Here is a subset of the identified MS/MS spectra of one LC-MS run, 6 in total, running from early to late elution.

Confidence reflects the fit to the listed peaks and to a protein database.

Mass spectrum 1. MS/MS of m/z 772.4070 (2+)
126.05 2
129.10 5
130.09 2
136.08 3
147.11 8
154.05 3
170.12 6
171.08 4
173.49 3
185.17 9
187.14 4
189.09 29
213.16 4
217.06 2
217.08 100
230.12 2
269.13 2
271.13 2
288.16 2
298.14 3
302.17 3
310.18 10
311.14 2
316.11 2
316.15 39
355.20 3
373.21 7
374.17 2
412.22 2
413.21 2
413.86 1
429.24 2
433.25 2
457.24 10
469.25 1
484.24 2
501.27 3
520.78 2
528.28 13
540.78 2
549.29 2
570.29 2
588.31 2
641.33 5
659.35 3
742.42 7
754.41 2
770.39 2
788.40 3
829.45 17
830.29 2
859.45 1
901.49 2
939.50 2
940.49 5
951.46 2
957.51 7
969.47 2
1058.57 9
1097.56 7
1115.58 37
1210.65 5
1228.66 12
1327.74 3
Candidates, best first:
* SEVLGTQSK(+86.04)AFYK [90%]
Formula: C70H110N16O23 | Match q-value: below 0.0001
Assigned peaks:
m/z 147.11: y1 +K
m/z 310.18: y2 +Y
m/z 457.24: y3 +F
m/z 528.28: y4 +A
m/z 742.42: y5 +K(+86.04)
m/z 829.45: y6 +S
m/z 957.51: y7 +Q
m/z 1058.57: y8 +T
m/z 1115.58: y9 +G
m/z 1228.66: y10 +L
m/z 1327.74: y11 +V
m/z 217.08: b2 +SE
m/z 316.15: b3 +V
m/z 429.24: b4 +L
m/z 129.10: y1-H2O
m/z 130.09: y1-NH3
m/z 939.50: y7-H2O
m/z 940.49: y7-NH3
m/z 520.78: y8-H2O++
m/z 1097.56: y9-H2O
m/z 549.29: y9-H2O++
m/z 1210.65: y10-H2O
m/z 298.14: b3-H2O
m/z 189.09: a2
m/z 288.16: a3
m/z 185.17: int. VL-CO
m/z 213.16: int. VL
m/z 230.12: int. TQ
m/z 302.17: int. SK(+86.04)
m/z 374.17: int. GTQS
m/z 433.25: int. K(+86.04)AF
m/z 501.27: int. QSK(+86.04)A
m/z 136.08: immonium Y

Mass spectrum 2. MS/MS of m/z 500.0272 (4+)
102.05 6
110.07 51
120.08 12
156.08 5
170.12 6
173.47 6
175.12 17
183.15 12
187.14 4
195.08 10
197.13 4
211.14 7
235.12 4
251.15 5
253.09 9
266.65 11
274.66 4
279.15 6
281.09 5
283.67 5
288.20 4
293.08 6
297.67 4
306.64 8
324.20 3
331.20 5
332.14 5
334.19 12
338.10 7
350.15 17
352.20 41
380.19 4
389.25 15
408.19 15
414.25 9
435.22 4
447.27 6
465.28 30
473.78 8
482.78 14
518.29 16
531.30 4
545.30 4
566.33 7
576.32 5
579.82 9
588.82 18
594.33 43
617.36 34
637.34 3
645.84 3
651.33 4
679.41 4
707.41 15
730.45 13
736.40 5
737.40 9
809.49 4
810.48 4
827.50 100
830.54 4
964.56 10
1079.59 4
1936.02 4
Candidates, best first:
* K(+86.04)HLEINPDHPIVETLR [90%]
Formula: C89H145N25O27 | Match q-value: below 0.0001
Assigned peaks:
m/z 175.12: y1 +R
m/z 288.20: y2 +L
m/z 389.25: y3 +T
m/z 518.29: y4 +E
m/z 617.36: y5 +V
m/z 730.45: y6 +I
m/z 827.50: y7 +P
m/z 414.25: y7++
m/z 964.56: y8 +H
m/z 482.78: y8++
m/z 1079.59: y9 +D
m/z 588.82: y10++ +P
m/z 645.84: y11++ +N
m/z 352.20: b2 +K(+86.04)H
m/z 465.28: b3 +L
m/z 594.33: b4 +E
m/z 297.67: b4++
m/z 707.41: b5 +I
m/z 809.49: y7-H2O
m/z 473.78: y8-H2O++
m/z 579.82: y10-H2O++
m/z 637.34: y11-NH3++
m/z 334.19: b2-H2O
m/z 447.27: b3-H2O
m/z 576.32: b4-H2O
m/z 187.14: a1
m/z 324.20: a2
m/z 566.33: a4
m/z 679.41: a5
m/z 183.15: int. PI-CO
m/z 211.14: int. PI
m/z 235.12: int. HP
m/z 251.15: int. HL
m/z 253.09: int. DH
m/z 350.15: int. PDH
m/z 380.19: int. HLE
m/z 102.05: immonium E
m/z 110.07: immonium H

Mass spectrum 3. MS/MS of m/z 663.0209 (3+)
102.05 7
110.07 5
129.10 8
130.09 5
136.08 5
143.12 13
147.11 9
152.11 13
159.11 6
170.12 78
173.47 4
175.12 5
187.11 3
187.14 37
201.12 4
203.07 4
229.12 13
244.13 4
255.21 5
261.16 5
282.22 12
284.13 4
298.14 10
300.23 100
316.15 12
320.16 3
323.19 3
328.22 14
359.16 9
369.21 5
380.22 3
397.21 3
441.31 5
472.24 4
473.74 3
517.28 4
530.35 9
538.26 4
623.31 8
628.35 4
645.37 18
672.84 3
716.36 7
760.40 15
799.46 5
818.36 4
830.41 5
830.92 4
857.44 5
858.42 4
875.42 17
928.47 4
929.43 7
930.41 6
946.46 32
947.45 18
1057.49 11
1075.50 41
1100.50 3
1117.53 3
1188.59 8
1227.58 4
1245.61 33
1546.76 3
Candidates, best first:
* K(+86.04)ILDSVGIEADDDRLNK [90%]
Formula: C84H143N23O32 | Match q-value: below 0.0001
Assigned peaks:
m/z 147.11: y1 +K
m/z 261.16: y2 +N
m/z 530.35: y4 +RL
m/z 645.37: y5 +D
m/z 323.19: y5++
m/z 760.40: y6 +D
m/z 875.42: y7 +D
m/z 946.46: y8 +A
m/z 473.74: y8++
m/z 1075.50: y9 +E
m/z 538.26: y9++
m/z 1188.59: y10 +I
m/z 1245.61: y11 +G
m/z 623.31: y11++
m/z 672.84: y12++ +V
m/z 716.36: y13++ +S
m/z 830.41: y15++ +LD
m/z 328.22: b2 +K(+86.04)I
m/z 441.31: b3 +L
m/z 799.46: b7
m/z 129.10: y1-H2O
m/z 130.09: y1-NH3
m/z 244.13: y2-NH3
m/z 628.35: y5-NH3
m/z 929.43: y8-NH3
m/z 1057.49: y9-H2O
m/z 187.14: a1
m/z 300.23: a2
m/z 159.11: int. SV-CO
m/z 187.11: int. SV
m/z 201.12: int. LD-CO
m/z 203.07: int. DS
m/z 229.12: int. LD
m/z 298.14: int. LDS-H2O
m/z 316.15: int. LDS
m/z 359.16: int. DSVG
m/z 102.05: immonium E

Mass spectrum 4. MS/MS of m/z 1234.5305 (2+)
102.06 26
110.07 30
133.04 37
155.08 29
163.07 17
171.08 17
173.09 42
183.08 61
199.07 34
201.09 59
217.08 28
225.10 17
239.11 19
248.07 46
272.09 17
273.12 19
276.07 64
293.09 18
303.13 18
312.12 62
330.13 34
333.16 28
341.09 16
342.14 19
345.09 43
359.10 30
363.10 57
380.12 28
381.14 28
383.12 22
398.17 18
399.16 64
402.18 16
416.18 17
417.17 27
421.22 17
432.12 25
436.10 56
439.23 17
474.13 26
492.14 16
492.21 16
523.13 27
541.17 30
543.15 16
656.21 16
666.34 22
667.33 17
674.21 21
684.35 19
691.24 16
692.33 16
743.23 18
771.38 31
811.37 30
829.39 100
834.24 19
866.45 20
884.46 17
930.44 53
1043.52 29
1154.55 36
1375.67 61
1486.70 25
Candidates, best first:
* EAESC(+57.02)DC(+57.02)LQGFQLTHSLGGGTGSG [90%]
Formula: C99H154N30O40S2
Assigned peaks:
m/z 163.07: y2 +SG
m/z 492.21: y7
m/z 692.33: y9 +SL
m/z 829.39: y10 +H
m/z 930.44: y11 +T
m/z 1043.52: y12 +L
m/z 1375.67: y15 +GFQ
m/z 201.09: b2 +EA
m/z 330.13: b3 +E
m/z 417.17: b4 +S
m/z 303.13: y4-H2O
m/z 811.37: y10-H2O
m/z 1154.55: y13-NH3
m/z 1486.70: y16-NH3
m/z 183.08: b2-H2O
m/z 312.12: b3-H2O
m/z 399.16: b4-H2O
m/z 674.21: b6-H2O
m/z 834.24: b7-H2O
m/z 102.06: a1
m/z 173.09: a2
m/z 199.07: int. ES-H2O
m/z 217.08: int. ES
m/z 225.10: int. HS
m/z 239.11: int. TH
m/z 248.07: int. SC(+57.02)
m/z 273.12: int. GGGT
m/z 276.07: int. C(+57.02)D
m/z 333.16: int. QGF
m/z 345.09: int. SC(+57.02)D-H2O
m/z 363.10: int. SC(+57.02)D
m/z 402.18: int. C(+57.02)LQ
m/z 436.10: int. C(+57.02)DC(+57.02)
m/z 439.23: int. LTHS
m/z 492.14: int. ESC(+57.02)D
m/z 523.13: int. SC(+57.02)DC(+57.02)
m/z 110.07: immonium H
m/z 133.04: immonium C(cam)

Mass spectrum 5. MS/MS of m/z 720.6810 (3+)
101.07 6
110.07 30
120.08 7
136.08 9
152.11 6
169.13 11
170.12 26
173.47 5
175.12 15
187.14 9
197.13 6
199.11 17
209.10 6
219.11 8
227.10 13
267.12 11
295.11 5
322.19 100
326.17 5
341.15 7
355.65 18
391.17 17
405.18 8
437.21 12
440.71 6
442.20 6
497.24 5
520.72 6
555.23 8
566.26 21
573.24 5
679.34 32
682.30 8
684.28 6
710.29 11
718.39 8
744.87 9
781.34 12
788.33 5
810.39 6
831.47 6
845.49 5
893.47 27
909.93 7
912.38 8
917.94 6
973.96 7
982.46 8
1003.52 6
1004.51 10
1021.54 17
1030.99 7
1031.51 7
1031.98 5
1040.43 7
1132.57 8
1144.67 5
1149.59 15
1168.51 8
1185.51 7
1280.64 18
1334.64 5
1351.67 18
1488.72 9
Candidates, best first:
* VPENTMHAMQQK(+86.04)LEDFR [90%]
Formula: C92H146N26O30S2 | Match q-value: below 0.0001
Assigned peaks:
m/z 175.12: y1 +R
m/z 322.19: y2 +F
m/z 437.21: y3 +D
m/z 219.11: y3++
m/z 566.26: y4 +E
m/z 679.34: y5 +L
m/z 893.47: y6 +K(+86.04)
m/z 1021.54: y7 +Q
m/z 1149.59: y8 +Q
m/z 1280.64: y9 +M
m/z 1351.67: y10 +A
m/z 1488.72: y11 +H
m/z 744.87: y11++
m/z 810.39: y12++ +M
m/z 917.94: y14++ +NT
m/z 982.46: y15++ +E
m/z 1030.99: y16++ +P
m/z 197.13: b2 +VP
m/z 326.17: b3 +E
m/z 405.18: b7++
m/z 440.71: b8++ +A
m/z 1003.52: y7-H2O
m/z 1004.51: y7-NH3
m/z 1132.57: y8-NH3
m/z 1334.64: y10-NH3
m/z 973.96: y15-NH3++
m/z 169.13: a2
m/z 199.11: int. PE-CO
m/z 209.10: int. HA
m/z 227.10: int. PE
m/z 341.15: int. PEN
m/z 442.20: int. PENT
m/z 573.24: int. PENTM
m/z 710.29: int. PENTMH
m/z 101.07: immonium Q
m/z 110.07: immonium H
m/z 120.08: immonium F

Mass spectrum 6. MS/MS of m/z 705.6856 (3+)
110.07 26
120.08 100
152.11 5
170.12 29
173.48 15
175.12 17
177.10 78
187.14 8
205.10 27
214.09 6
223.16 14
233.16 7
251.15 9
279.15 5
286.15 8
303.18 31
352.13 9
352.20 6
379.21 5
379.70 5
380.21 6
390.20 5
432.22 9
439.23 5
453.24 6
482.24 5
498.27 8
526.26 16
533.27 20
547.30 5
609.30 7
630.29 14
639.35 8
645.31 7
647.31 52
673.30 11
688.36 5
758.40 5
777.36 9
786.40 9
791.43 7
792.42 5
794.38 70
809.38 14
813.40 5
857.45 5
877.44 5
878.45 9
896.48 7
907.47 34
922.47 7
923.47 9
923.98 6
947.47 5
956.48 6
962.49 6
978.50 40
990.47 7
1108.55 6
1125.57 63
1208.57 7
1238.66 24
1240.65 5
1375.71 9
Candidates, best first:
* GFM(+15.99)SSK(+86.04)HIFALFNTEQR [90%]
Formula: C95H143N25O28S | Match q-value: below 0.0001
Assigned peaks:
m/z 175.12: y1 +R
m/z 303.18: y2 +Q
m/z 432.22: y3 +E
m/z 533.27: y4 +T
m/z 647.31: y5 +N
m/z 794.38: y6 +F
m/z 907.47: y7 +L
m/z 978.50: y8 +A
m/z 1125.57: y9 +F
m/z 1238.66: y10 +I
m/z 1375.71: y11 +H
m/z 688.36: y11++
m/z 205.10: b2 +GF
m/z 352.13: b3 +M(+15.99)
m/z 990.47: b8
m/z 1208.57: b10 +FA
m/z 286.15: y2-NH3
m/z 630.29: y5-NH3
m/z 777.36: y6-NH3
m/z 1108.55: y9-NH3
m/z 947.47: y15-NH3++
m/z 813.40: b7-CH4SO
m/z 177.10: a2
m/z 223.16: int. HI-CO
m/z 251.15: int. HI
m/z 352.20: int. K(+86.04)H
m/z 439.23: int. SK(+86.04)H
m/z 526.26: int. SSK(+86.04)H
m/z 110.07: immonium H
m/z 120.08: immonium F

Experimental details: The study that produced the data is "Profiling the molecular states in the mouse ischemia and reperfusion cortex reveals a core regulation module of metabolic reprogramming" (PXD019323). In terms of species, the sample is from Mus musculus. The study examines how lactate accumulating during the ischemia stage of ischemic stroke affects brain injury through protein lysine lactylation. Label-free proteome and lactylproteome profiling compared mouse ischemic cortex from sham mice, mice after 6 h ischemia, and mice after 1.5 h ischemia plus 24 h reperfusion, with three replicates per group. Brain tissue lysed in 8 M urea, reduced, alkylated, trypsin digested; lactylpeptides enriched with pan anti-lactyllysine antibody beads; nanoLC (EASY-nLC 1000, 15 cm C18) on Q Exactive Plus, DDA top 12. For digestion, trypsin was used. Setup: Q Exactive Plus, HCD.